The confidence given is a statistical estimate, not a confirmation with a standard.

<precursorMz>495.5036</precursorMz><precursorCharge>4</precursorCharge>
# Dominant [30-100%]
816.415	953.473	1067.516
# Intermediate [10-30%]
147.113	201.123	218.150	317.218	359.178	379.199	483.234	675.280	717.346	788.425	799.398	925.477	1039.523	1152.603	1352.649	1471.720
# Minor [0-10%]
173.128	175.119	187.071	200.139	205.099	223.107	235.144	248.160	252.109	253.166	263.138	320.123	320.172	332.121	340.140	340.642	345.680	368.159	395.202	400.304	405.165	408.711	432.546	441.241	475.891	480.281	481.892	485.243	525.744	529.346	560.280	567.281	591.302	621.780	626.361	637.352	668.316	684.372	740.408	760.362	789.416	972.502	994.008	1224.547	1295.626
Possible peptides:
1. RYYPHVHNIDGFYVAK (very strong)
Elemental formula: C94H131N25O23; Calculated mass: 1977.9850 Da; Backbone bonds with an ion: 13 of 15; Organism: Caenorhabditis elegans; Neutral mass: 1977.985 Da
Ion assignments:
ion	m/z
y1	147.11
y2-H2O	200.14
y2-NH3	201.12
internal GF	205.10
y2	218.15
internal YV-CO	235.14
internal HN	252.11
internal YV	263.14
y3	317.22
internal DGF	320.12
b2	320.17
b5 2+	359.18
internal GFY	368.16
b6 2+	408.71
b10 3+	432.55
y4	480.28
b3	483.23
b8-NH3 2+	525.74
b11-NH3 2+	668.32
y6	684.37
b5	717.35
a6	788.43
y7	799.40
b6	816.42
a7	925.48
b7	953.47
a8	1039.52
b8	1067.52
b10	1295.63
b11	1352.65

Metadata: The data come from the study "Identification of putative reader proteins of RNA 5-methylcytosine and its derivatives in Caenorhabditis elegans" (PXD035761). Material from Caenorhabditis elegans was analysed. The sample: material: whole worm lysate, RNA bait pulldown; time: gravid adult; medium: NGM plates with E. coli HB101. The proteins were cleaved with trypsin. Spectra were acquired on Q Exactive. Peaks come from MaxQuant's processed lists, in which most multiply charged fragments are given as 1+.